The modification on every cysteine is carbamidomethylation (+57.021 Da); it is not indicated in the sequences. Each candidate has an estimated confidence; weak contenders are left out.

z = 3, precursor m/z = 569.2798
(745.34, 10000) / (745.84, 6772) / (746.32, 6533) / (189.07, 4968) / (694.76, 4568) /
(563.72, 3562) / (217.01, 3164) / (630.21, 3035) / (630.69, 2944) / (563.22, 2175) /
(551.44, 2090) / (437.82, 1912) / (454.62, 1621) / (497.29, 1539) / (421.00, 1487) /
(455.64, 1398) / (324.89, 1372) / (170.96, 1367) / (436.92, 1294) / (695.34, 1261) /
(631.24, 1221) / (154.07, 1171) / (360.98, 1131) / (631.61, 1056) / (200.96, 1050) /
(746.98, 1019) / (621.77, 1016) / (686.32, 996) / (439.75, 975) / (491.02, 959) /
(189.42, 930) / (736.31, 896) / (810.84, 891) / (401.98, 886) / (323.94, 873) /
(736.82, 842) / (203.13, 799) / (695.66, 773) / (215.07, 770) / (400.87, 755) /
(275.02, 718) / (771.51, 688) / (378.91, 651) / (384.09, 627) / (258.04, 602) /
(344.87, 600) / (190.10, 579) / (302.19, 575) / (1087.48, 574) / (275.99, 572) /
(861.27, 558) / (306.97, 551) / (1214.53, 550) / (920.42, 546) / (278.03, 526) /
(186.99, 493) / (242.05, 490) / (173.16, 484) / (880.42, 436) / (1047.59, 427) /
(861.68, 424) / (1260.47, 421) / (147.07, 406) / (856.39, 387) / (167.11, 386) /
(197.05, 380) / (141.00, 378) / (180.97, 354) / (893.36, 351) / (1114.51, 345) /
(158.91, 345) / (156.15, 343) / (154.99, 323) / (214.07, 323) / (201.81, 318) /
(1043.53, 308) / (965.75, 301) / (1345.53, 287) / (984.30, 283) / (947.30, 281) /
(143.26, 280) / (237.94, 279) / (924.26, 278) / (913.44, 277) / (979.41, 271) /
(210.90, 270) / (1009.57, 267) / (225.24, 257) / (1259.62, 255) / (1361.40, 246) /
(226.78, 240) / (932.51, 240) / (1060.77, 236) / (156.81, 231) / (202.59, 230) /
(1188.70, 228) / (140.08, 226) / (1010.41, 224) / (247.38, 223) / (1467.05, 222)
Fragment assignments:
| m/z | ion |
|---|---|
| 147.07 | y(1) |
| 189.07 | y(4)^2 |
| 360.98 | y(7)^2 |
| 979.41 | y(10) |
| 200.96 | b(2) |
| 258.04 | b(3) |
| 401.98 | b(5) |
| 630.21 | b(7) |
| 745.34 | b(16)^2 |
| 384.09 | b(5)-18 |
| 454.62 | y(9)^2 or y(14)^3 |
| 736.31 | b(16)-17^2 or b(16)-18^2 |
| 563.22 | p-18^3 |
Proposed sequence: AEGSGLDPATSSEKASAK (fairly high)
Modifications: none
Formula: C69H116N20O30
Calculated mass: 1704.8166 Da
Intensity explained: 26%
Measured neutral mass: 1704.818 Da

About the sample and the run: Proteins were cut into peptides with trypsin. Mass spectrometer used: Orbitrap Fusion. The fragment scans are low resolution (about ±0.5 m/z).